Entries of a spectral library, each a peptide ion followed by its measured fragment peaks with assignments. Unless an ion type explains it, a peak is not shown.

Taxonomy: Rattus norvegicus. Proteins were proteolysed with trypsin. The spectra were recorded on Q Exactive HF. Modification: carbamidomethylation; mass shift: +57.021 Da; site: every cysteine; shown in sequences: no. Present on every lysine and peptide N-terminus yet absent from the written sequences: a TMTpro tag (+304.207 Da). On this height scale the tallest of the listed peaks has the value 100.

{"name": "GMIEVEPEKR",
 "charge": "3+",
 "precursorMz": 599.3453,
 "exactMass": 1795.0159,
 "mass_to_charge": [175.119, 305.214, 493.276, 606.360, 607.420, 735.402, 816.490, 833.515, 834.469, 962.563, 963.512, 1061.627, 1190.670, 1303.754],
 "intensity": [34, 11, 34, 29, 39, 65, 21, 100, 27, 17, 37, 48, 36, 23],
 "label": ["y1", "cleaved tag", "b2", "b3", "y2", "b4", "y4-NH3", "y4", "b5", "y5", "b6", "y6", "y7", "y8"]}
ID confidence: secure

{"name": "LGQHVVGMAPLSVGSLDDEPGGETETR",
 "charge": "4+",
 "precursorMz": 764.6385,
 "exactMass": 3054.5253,
 "mass_to_charge": [110.071, 175.119, 276.166, 280.165, 298.176, 341.146, 506.257, 603.378, 692.321, 712.442, 740.437, 749.342, 811.511, 829.369, 839.505, 846.394, 938.574, 957.427, 975.437, 995.595, 1090.464, 1098.641, 1126.635, 1169.678, 1187.477, 1197.673, 1205.491, 1294.725, 1318.576, 1379.815, 1407.810, 1462.629, 1476.831, 1494.842, 1575.899, 1650.932, 1719.951],
 "intensity": [10, 4, 8, 11, 5, 3, 7, 12, 6, 6, 39, 18, 7, 3, 31, 87, 22, 5, 11, 44, 12, 12, 37, 4, 3, 100, 18, 7, 3, 4, 15, 4, 29, 10, 6, 3, 5],
 "label": ["imm(H)", "y1", "y2", "internal PLS-H2O", "internal PLS", "internal EPGG", "y4", "b3", "y6", "a4", "b4", "y7", "a5", "y8-NH3", "b5", "y8", "b6", "y9-H2O", "y9", "b7", "y10", "a8", "b8", "a9", "y11-H2O", "b9", "y11", "b10", "y12", "a11", "b11", "y14", "b12-H2O", "b12", "b13-H2O", "b14", "b15-H2O"]}
ID confidence: secure